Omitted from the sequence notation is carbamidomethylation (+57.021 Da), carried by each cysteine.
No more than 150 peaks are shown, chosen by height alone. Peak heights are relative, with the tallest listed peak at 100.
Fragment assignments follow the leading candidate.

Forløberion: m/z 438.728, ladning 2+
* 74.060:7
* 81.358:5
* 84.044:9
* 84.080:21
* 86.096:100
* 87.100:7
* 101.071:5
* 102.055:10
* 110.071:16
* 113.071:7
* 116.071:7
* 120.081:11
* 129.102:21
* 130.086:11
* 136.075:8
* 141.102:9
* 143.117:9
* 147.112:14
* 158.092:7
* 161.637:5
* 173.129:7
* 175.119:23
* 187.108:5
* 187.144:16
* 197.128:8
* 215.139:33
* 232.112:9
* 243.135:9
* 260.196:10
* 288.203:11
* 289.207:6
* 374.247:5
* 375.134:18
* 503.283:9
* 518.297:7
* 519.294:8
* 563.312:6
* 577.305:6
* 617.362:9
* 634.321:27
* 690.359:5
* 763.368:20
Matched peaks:
y1 +K 147.112
y2 +L 260.196
y3 +N 374.247
y4 +E 503.283
y5 +M 634.321
y6 +E 763.368
b2 +LE 243.135
y1-H2O 129.102
y1-NH3 130.086
a2 215.139
MEN internal 375.134
immonium E-H2O 84.044
immonium K-NH3 84.080
immonium L/I 86.096
immonium E 102.055
immonium L/I 13C 87.100
Matches: {"LEMENLK": "almost certain"}
Modified residues: none
Molecular formula: C37H65N9O13S
Monoisotopic mass: 875.4423 Da
Matched intensity: 59%
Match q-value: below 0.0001
Protein: Uncharacterized protein (TGME49_227000, S8F125)
Residues: 807-813

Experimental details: Species of origin: Toxoplasma gondii ME49. Experimental condition: strain: ME49; extract: in-gel tryptic digest. Digestion was done with trypsin. Acquisition instrument: Orbitrap Eclipse.